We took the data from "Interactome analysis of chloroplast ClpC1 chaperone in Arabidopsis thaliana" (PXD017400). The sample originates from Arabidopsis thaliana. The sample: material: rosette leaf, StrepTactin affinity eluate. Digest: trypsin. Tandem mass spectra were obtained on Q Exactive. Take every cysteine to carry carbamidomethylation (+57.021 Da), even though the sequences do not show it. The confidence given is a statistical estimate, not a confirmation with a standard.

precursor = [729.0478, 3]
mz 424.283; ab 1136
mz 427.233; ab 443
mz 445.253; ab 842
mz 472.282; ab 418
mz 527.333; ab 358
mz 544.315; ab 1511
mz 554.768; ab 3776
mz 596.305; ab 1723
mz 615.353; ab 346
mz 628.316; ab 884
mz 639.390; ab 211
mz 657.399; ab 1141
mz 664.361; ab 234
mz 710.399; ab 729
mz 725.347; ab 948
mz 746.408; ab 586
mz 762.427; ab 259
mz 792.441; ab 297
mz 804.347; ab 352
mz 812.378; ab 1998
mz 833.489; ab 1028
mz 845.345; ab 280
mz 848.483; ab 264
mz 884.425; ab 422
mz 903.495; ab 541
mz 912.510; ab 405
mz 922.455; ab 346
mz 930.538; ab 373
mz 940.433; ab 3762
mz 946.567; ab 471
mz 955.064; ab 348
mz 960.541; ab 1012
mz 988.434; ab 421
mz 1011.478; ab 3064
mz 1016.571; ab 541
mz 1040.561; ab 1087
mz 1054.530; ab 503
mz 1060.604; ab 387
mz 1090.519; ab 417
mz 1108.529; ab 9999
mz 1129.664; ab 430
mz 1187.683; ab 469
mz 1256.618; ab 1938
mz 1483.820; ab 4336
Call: TTPFSLVIAFPAGASEGYATGK
How sure: good
PTMs: none; Theoretical neutral mass: 2184.1103 Da; Precursor mass error: +5.2 ppm; Explained intensity: 58%; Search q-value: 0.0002; Precursor neutral mass: 2184.122 Da
Peaks accounted for:
mz 424.283; ab 1136; label ?
mz 427.233; ab 443; label ?
mz 445.253; ab 842; label ?
mz 472.282; ab 418; label ?
mz 527.333; ab 358; label ?
mz 544.315; ab 1511; label PFSLV internal
mz 554.768; ab 3776; label y12²⁺
mz 596.305; ab 1723; label y6
mz 615.353; ab 346; label ?
mz 628.316; ab 884; label ?
mz 639.390; ab 211; label ?
mz 657.399; ab 1141; label PFSLVI internal
mz 664.361; ab 234; label ?
mz 710.399; ab 729; label ?
mz 725.347; ab 948; label y7
mz 746.408; ab 586; label b7
mz 762.427; ab 259; label ?
mz 792.441; ab 297; label ?
mz 804.347; ab 352; label ?
mz 812.378; ab 1998; label y8
mz 833.489; ab 1028; label ?
mz 845.345; ab 280; label ?
mz 848.483; ab 264; label ?
mz 884.425; ab 422; label ?
mz 903.495; ab 541; label ?
mz 912.510; ab 405; label b9-H2O
mz 922.455; ab 346; label ?
mz 930.538; ab 373; label b9
mz 940.433; ab 3762; label y10
mz 946.567; ab 471; label ?
mz 955.064; ab 348; label ?
mz 960.541; ab 1012; label ?
mz 988.434; ab 421; label ?
mz 1011.478; ab 3064; label y11
mz 1016.571; ab 541; label ?
mz 1040.561; ab 1087; label ?
mz 1054.530; ab 503; label ?
mz 1060.604; ab 387; label ?
mz 1090.519; ab 417; label y12-H2O
mz 1108.529; ab 9999; label y12
mz 1129.664; ab 430; label ?
mz 1187.683; ab 469; label ?
mz 1256.618; ab 1938; label ?
mz 1483.820; ab 4336; label ?